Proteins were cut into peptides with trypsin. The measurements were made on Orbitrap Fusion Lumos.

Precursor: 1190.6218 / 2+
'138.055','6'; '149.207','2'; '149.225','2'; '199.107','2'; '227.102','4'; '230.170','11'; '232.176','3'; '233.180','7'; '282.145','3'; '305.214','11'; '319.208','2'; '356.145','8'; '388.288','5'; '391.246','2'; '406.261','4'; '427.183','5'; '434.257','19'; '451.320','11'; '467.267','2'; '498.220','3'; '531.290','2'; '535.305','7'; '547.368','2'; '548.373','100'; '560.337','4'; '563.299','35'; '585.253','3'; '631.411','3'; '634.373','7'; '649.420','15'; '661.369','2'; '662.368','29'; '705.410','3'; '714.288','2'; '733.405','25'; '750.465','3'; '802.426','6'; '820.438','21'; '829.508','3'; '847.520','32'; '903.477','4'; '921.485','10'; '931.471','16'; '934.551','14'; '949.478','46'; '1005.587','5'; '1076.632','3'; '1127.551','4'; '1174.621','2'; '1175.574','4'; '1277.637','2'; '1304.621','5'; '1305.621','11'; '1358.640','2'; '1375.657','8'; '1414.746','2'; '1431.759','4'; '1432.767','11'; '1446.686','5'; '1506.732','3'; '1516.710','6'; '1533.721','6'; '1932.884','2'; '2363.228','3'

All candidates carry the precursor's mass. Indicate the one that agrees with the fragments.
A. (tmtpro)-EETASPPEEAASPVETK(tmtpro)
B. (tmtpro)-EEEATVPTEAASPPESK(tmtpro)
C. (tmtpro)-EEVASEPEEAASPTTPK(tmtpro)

C
Matched ions (b and y): 3 for A, 3 for B and 20 for C.

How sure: secure, 99%
Ion assignments:
internal-PT	199.107
internal-EP	227.102
intact tag	305.214
internal-EPE	356.145
a1	406.261
internal-PEEA	427.183
b1	434.257
y1	451.320
internal-PEEAA	498.220
a2	535.305
y2	548.373
b2	563.299
internal-PEEAAS	585.253
y3-H2O	631.411
a3	634.373
y3	649.420
b3	662.368
a4	705.410
b4	733.405
y4	750.465
b5-H2O	802.426
b5	820.438
y5-H2O	829.508
y5	847.520
a6	921.485
b6-H2O	931.471
y6	934.551
b6	949.478
y7	1005.587
y8	1076.632
b8	1175.574
b9	1304.621
b10	1375.657
y11-NH3	1414.746
y11	1431.759
b11	1446.686
b12	1533.721